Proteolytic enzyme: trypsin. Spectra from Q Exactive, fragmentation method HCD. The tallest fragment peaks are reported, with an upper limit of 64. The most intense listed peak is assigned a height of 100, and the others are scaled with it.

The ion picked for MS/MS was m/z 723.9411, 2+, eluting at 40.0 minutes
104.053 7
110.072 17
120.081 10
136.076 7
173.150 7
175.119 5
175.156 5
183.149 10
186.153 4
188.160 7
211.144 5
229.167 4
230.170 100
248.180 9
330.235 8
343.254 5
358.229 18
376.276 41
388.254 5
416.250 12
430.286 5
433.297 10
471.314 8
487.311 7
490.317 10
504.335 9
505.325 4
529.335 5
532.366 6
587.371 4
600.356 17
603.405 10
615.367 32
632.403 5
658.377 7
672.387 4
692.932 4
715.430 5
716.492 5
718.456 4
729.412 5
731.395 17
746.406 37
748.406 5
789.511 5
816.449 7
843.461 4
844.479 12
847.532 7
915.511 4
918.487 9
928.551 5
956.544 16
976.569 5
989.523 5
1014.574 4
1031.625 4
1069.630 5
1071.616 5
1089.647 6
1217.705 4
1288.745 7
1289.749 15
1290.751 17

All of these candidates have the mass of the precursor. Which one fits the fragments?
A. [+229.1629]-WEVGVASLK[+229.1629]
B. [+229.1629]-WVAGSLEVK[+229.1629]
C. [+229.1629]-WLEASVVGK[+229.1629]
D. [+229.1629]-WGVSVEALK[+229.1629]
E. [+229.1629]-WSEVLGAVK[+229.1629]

Which one? C, [+229.1629]-WLEASVVGK[+229.1629].

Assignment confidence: 95%
Peak identities:
mz,ion
376.276,y1 +K[+229.1629]
433.297,y2 +G
532.366,y3 +V
718.456,y5 +SV
789.511,y6 +A
1031.625,y8 +LE
416.250,b1 +[+229.1629]-W
529.335,b2 +L
658.377,b3 +E
729.412,b4 +A
816.449,b5 +S
915.511,b6 +V
1014.574,b7 +V
1071.616,b8 +G
388.254,a1
715.430,parent-17^2+
230.170,whole tag
Probable second peptide in the scan: [+229.1629]-QLEMILNK[+229.1629] [z=2] - b2 471.314, y2 490.317, b3 600.356, y3 603.405, y4 716.492, b4 731.395, b5 844.479, y5 847.532, y6 976.569, y7 1089.647